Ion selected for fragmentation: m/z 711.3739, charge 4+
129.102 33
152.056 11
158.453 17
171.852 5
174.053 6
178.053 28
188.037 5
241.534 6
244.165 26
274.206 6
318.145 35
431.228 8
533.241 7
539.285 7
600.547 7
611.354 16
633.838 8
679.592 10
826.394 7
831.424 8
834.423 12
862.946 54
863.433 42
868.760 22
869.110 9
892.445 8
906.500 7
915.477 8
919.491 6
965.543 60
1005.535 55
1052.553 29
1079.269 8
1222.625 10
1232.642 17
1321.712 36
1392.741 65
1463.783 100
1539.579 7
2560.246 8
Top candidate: VW[Dioxidation]IFKGEILGGM[Oxidation]AAVEQPEKPAAQPK (very likely)
Intensity explained: 64%
Bonds covered: 13 of 25
From protein: Small ribosomal subunit protein uS3 (rpsC, P0A7V5)
Organism: Escherichia coli
Fragment annotation:
m/z 129.102: y_1-H2O
m/z 244.165: y_2
m/z 318.145: b_2
m/z 431.228: b_3
m/z 611.354: y_6
m/z 834.423: y_16++
m/z 862.946: y_17++
m/z 892.445: b_7
m/z 919.491: y_18++
m/z 965.543: y_9
m/z 1005.535: b_8
m/z 1222.625: y_11
m/z 1321.712: y_12
m/z 1392.741: y_13
m/z 1463.783: y_14

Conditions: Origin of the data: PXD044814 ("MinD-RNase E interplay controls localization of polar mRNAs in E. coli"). Source organism: Escherichia coli. Sample conditions: strain: chi1488 (minicell-producing); material: minicells (cell poles); extract: anti-GFP pull-down of MS2-GFP-bound RNA, on-bead tryptic digest. Proteins were subjected to digestion with trypsin. Instrument = Q Exactive Plus. Peaks come from MaxQuant's processed lists, in which most multiply charged fragments are given as 1+.